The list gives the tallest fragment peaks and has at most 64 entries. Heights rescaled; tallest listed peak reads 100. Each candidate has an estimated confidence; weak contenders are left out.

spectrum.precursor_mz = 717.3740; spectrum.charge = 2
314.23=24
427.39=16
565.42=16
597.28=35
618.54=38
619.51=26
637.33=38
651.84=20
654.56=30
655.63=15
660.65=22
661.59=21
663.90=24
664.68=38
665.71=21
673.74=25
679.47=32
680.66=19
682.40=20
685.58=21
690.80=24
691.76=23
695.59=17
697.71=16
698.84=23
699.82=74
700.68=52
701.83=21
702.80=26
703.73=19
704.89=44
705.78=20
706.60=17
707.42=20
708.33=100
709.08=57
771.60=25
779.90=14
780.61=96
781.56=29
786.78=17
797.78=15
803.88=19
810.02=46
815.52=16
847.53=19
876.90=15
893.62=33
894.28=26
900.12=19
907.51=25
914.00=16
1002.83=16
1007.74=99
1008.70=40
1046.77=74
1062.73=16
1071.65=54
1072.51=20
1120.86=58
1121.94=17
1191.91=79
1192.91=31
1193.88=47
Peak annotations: 565.42 y5, 679.47 y6, 780.61 y7, 893.62 y8, 1007.74 y9, 1120.86 y10, 1191.91 y11, 660.65 y12^2, 314.23 b3, 427.39 b4, 654.56 b6, 708.33 prec-H2O^2, 655.63 b6 M+1, 781.56 y7 M+1, 1008.70 y9 M+1, 1121.94 y10 M+1, 1192.91 y11 M+1
Interpretation: NQALNITNGDVFK, near certain
Chemical formula: C62H100N18O21
Calculated monoisotopic mass: 1432.7310 Da
Share of listed intensity explained: 36%
Protein: PRISE-like Rossmann-fold domain-containing protein (SELMODRAFT_448626, D8T8Q0)
Residues: 246-258
Species: Selaginella moellendorffii
Residues the ladder does not order: G9-K13

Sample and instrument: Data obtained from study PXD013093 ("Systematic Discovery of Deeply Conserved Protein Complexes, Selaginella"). The sample originates from Selaginella moellendorffii. Recorded for this sample: run type: fraction series; material: green tissue; extract: native protein extract, size exclusion chromatography; fraction: SEC fraction 23. The digest was prepared with trypsin. The data come from Orbitrap Fusion Lumos. MS2 resolution: low (0.5 m/z tolerance).